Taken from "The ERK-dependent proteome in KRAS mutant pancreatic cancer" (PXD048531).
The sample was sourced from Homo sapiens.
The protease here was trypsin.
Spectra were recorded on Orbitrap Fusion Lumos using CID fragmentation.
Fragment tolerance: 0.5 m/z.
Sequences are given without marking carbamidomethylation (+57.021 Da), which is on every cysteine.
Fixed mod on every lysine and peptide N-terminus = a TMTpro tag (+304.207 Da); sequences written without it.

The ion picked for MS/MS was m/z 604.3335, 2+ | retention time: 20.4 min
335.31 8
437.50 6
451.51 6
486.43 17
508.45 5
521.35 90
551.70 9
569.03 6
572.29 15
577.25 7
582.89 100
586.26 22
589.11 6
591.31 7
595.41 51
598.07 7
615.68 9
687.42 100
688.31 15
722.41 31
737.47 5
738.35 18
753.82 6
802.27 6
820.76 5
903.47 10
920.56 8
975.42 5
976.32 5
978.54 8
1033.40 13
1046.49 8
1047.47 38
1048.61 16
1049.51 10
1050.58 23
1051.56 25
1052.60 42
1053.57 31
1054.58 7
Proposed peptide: TDSNPTLR
Probability correct: 0.98
Mods: only the fixed ones; Calculated monoisotopic mass: 1206.6529 Da; Precursor error: -0.4 ppm; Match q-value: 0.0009; From protein: F-box only protein 11 (FBXO11, Q86XK2); Protein positions: 716-723; Taxon: Homo sapiens; Order not shown by the fragments: T1-D2, S3-N4, P5-T6, L7-R8
Peak assignments:
335.31 → y6-H2O^2
486.43 → y4
521.35 → b2
591.31 → b3-NH3
595.41 → prec-H2O^2
687.42 → y6
688.31 → y6 13C
722.41 → b4
903.47 → b6-NH3
920.56 → b6